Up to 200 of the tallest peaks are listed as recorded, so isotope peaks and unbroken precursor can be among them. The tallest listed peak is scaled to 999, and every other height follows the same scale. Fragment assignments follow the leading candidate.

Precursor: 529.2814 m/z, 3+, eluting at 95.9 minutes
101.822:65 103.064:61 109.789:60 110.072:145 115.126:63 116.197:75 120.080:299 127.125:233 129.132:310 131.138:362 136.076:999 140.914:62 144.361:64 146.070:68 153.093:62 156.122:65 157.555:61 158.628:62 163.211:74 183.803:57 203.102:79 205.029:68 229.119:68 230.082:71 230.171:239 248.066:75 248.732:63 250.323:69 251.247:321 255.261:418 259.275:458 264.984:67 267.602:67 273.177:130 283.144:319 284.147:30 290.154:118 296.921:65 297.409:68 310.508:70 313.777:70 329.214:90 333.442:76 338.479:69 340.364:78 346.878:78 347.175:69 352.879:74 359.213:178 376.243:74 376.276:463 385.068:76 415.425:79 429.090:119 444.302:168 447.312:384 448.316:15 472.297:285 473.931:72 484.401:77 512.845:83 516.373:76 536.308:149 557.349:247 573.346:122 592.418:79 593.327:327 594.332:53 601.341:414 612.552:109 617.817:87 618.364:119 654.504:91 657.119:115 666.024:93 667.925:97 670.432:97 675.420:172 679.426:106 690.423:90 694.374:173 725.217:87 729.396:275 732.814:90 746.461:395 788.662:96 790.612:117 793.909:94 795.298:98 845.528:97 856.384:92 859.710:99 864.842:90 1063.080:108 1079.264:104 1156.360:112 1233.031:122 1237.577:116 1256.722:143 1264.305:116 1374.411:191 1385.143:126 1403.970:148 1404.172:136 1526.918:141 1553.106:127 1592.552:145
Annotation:
mz,ion
376.276,y1
536.308,y2
593.327,y3
694.374,y4
359.213,b1
472.297,b2
601.341,b3
729.396,b4
444.302,a2
573.346,a3
136.076,imm Y
230.171,whole tag
127.125,tag reporter
129.132,tag reporter
131.138,tag reporter
594.332,y3 iso1
Candidate sequences:
#1 (+229.16)-ELEQYTGC(+57.02)K(+229.16) (confidence 99%)
Modifications: a TMT 6/10/11-plex tag on the N-terminus, carbamidomethylation on C8 and a TMT 6/10/11-plex tag on K9
Chemical formula: C63[13C]8H114N14[15N]2O22S
Calculated monoisotopic mass: 1584.8223 Da
Precursor error: +0.0 ppm
Bonds covered: 8 of 8
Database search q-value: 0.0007
Protein's organism: Mytilus galloprovincialis
Neutral mass: 1584.822 Da

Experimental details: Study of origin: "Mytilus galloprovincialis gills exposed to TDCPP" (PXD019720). Sample origin: Mytilus galloprovincialis. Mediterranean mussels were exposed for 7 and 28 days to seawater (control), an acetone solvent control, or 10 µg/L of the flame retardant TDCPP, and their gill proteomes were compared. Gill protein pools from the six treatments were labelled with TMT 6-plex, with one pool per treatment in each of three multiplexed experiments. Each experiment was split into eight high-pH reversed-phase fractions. Conditions of this sample: run type: fraction series; material: gills; mixed conditions: control, solvent control (acetone) and TDCPP 10 µg/L at 7 and 28 days; extract: high pH reversed-phase peptide fraction; fraction: fraction 3. Digestion protease: trypsin. Data acquired on LTQ Orbitrap Elite.